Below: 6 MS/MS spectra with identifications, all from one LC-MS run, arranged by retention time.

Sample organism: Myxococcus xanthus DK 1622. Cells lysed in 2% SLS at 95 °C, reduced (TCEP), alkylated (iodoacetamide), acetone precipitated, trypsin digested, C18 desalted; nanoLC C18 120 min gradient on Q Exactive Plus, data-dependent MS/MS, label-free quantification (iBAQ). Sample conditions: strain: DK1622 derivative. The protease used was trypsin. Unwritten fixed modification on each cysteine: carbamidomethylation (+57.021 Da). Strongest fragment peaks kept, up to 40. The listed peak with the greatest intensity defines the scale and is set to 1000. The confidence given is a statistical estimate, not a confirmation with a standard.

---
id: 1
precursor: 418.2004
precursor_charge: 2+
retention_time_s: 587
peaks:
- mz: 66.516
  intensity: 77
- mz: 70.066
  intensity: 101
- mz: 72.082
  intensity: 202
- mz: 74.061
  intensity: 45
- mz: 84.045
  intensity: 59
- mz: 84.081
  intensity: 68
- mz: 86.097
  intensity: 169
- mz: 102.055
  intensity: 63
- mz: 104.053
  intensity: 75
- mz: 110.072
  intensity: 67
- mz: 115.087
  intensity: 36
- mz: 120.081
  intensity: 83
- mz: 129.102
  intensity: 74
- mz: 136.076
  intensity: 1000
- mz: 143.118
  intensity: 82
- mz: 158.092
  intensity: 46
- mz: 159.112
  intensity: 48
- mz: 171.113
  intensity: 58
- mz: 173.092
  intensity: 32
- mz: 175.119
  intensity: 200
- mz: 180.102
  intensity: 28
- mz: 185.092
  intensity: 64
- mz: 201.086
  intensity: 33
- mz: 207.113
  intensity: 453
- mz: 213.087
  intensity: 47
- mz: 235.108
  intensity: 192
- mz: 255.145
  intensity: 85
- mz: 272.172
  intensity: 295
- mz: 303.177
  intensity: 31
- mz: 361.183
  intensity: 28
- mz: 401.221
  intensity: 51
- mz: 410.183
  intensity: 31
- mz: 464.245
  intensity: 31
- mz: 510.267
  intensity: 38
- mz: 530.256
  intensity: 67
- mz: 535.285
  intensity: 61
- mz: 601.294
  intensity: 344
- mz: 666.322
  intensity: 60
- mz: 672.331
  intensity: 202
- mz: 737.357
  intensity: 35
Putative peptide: YAAEEPR
Reliability: 0.99
Runners-up: none
Modified residues: none | Chemical formula: C36H54N10O13 | Residues whose order the peaks leave open: none
Labelled peaks: 70.066: Imm-P, 84.045: Imm-E-H2O, 102.055: Imm-E, 136.076: Imm-Y, 158.092: y1-NH3+, 173.092: internal AE-CO, 175.119: y1+, 201.086: internal AE, 207.113: a2+, 235.108: b2+, 255.145: y2-NH3+, 272.172: y2+, 530.256: y4+, 601.294: y5+, 672.331: y6+

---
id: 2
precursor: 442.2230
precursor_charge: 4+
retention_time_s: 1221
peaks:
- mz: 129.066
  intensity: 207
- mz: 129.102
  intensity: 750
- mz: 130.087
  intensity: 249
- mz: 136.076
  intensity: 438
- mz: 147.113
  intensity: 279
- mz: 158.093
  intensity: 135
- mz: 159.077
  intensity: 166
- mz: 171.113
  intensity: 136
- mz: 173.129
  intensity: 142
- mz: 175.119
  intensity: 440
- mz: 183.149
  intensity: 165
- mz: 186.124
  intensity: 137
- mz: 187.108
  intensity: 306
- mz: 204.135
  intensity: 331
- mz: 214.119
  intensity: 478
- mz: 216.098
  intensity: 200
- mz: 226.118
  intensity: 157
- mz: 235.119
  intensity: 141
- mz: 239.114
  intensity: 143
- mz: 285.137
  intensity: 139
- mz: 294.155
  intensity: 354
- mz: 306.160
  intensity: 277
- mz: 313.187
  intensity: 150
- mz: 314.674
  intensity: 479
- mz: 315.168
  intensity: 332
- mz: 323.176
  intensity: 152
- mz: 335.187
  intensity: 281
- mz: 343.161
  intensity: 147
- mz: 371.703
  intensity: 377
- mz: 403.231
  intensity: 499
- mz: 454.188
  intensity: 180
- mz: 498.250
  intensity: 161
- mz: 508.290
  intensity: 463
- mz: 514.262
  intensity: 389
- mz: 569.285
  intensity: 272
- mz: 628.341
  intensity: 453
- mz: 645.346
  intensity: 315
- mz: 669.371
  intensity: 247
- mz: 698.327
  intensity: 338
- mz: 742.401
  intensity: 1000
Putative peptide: AGQHTGGSLSQPHGLYR
Reliability: 0.90
Runners-up: none
Modified residues: none | Chemical formula: C75H116N26O24 | Residues whose order the peaks leave open: A1-G2, Q3-Q11, G14-Y16
Labelled peaks: 129.066: b2+, 136.076: Imm-Y, 158.093: y1-NH3+, 175.119: y1+, 216.098: internal TGG, 239.114: b3-H2O+, 315.168: internal GGSL, 323.176: y5++, 371.703: y6++, 508.290: y4+, 645.346: y5+, 742.401: y6+
Probably co-isolated: GVHFQEPQAQGK, 3+, precursor 442.56. Ions: 147.113: y1+, 204.135: y2+, 294.155: b3+, 403.231: y4+, 569.285: b5+, 628.341: y6+, 698.327: b6+

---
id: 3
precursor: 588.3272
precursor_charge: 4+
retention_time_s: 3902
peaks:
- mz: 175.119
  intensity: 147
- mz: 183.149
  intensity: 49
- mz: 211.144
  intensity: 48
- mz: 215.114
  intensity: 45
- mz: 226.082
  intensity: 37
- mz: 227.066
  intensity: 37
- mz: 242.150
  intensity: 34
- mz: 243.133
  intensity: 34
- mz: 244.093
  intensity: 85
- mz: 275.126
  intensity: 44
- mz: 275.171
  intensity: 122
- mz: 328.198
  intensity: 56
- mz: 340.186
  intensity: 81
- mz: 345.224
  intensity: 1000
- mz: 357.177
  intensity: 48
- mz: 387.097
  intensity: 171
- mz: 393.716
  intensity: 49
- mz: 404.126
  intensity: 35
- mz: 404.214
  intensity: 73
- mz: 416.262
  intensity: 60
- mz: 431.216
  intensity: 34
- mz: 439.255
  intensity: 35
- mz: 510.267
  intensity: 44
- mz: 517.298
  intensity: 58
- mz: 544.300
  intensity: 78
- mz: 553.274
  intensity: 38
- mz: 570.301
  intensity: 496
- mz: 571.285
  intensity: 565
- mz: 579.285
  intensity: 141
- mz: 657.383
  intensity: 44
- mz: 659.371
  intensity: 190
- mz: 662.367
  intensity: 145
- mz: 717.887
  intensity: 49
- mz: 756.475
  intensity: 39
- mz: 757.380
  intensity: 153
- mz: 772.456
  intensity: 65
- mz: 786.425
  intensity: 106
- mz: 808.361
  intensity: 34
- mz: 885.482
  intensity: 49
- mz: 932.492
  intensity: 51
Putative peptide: HHGVLLELQPLEVKPDGDVVR
Reliability: 0.90
Runners-up: none
Modified residues: none | Chemical formula: C105H172N30O31 | Residues whose order the peaks leave open: G3-V4, L8-Q9, P10-V13, P15-V20
Labelled peaks: 175.119: y1+, 275.126: b2+, 393.716: b7++, 431.216: b4+, 544.300: b5+, 657.383: b6+, 662.367: y12++, 717.887: y13-NH3++, 757.380: y7+, 786.425: b7+, 885.482: y8+

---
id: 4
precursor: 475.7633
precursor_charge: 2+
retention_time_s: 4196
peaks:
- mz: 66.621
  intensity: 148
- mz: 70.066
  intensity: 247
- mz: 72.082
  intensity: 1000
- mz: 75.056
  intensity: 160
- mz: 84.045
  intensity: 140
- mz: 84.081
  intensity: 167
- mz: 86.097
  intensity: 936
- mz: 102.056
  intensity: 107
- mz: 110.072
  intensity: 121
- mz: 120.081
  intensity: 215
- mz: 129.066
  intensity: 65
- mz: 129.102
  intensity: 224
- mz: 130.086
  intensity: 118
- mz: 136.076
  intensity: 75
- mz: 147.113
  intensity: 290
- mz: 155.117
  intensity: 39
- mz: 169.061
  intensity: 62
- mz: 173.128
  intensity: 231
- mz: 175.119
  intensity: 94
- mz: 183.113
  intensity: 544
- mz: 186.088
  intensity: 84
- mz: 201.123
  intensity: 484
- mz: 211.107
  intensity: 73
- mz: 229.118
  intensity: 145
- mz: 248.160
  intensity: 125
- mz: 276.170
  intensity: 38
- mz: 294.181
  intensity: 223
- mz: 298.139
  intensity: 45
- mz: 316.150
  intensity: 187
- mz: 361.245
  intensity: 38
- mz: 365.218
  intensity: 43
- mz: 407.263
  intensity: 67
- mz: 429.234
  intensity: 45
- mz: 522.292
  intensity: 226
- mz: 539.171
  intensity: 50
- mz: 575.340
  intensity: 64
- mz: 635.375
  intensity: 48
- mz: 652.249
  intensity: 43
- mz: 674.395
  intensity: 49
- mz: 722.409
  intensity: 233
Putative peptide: EVSLDLFK
Reliability: 0.99
Runners-up: none
Modified residues: none | Chemical formula: C44H71N9O14 | Residues whose order the peaks leave open: E1-V2
Labelled peaks: 72.082: Imm-V, 84.045: Imm-E-H2O, 84.081: Imm-K-NH3, 86.097: Imm-L/I, 102.056: a1+, 120.081: Imm-F, 129.102: y1-H2O+, 130.086: y1-NH3+, 147.113: y1+, 201.123: a2+, 211.107: b2-H2O+, 229.118: b2+, 276.170: y2-H2O+, 294.181: y2+, 298.139: b3-H2O+, 316.150: b3+, 407.263: y3+, 429.234: b4+, 522.292: y4+, 635.375: y5+, 722.409: y6+

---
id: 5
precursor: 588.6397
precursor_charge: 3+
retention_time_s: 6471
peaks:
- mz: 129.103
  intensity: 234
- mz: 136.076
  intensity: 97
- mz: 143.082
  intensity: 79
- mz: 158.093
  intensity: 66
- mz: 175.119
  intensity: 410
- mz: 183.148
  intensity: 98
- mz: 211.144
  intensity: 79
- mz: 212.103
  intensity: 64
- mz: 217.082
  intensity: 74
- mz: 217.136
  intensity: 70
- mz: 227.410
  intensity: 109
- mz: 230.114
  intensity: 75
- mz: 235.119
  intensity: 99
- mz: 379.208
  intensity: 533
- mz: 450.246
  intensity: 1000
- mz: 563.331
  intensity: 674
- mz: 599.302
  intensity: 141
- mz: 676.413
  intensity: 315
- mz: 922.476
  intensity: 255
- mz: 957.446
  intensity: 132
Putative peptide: AASEPISSVDMLLAGFR
Reliability: 0.99
Runners-up: none
Modified residues: none | Chemical formula: C77H126N20O25S | Residues whose order the peaks leave open: E4-V9, G15-F16
Labelled peaks: 143.082: b2+, 158.093: y1-NH3+, 175.119: y1+, 183.148: internal PI-CO, 211.144: internal PI, 212.103: b3-H2O+, 217.082: internal SE, 230.114: b3+, 379.208: y3+, 450.246: y4+, 563.331: y5+, 599.302: internal PISSVD, 676.413: y6+, 922.476: y8+, 957.446: b10+

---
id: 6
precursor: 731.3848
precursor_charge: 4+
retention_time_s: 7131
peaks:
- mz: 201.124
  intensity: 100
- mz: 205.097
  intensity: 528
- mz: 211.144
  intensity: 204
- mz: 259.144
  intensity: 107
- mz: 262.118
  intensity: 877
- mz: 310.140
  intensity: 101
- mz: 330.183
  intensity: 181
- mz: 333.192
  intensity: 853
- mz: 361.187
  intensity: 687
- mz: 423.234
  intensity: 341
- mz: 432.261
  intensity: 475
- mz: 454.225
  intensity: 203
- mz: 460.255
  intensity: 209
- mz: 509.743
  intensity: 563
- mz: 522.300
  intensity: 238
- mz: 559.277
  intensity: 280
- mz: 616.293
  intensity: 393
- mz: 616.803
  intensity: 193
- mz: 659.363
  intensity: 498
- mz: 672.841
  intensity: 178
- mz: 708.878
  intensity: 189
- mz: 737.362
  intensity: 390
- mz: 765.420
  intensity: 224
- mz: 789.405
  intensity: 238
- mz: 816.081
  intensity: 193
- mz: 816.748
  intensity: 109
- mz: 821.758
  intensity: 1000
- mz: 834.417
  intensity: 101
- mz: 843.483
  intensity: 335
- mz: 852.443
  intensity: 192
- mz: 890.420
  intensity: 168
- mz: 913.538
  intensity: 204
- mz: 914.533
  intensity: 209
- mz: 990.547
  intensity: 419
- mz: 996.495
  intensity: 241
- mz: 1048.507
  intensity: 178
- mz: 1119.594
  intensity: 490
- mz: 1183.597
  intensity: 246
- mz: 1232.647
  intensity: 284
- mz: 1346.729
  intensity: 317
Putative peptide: GFGVVPPDIGICHQVNLEFLAHVTFR
Reliability: 0.90
Runners-up: none
Modified residues: only the fixed ones | Chemical formula: C135H204N36O35S | Residues whose order the peaks leave open: G1-F2, P7-V15, N16-L17, L20-A21, T24-R26
Labelled peaks: 201.124: internal VT, 205.097: b2+, 262.118: b3+, 310.140: internal PPD, 330.183: y5++, 333.192: a4+, 361.187: b4+, 423.234: y3+, 432.261: a5+, 460.255: b5+, 522.300: y4+, 659.363: y5+, 789.405: y20+++, 821.758: y21+++, 843.483: y7+, 990.547: y8+, 1119.594: y9+, 1183.597: y20++, 1346.729: y11+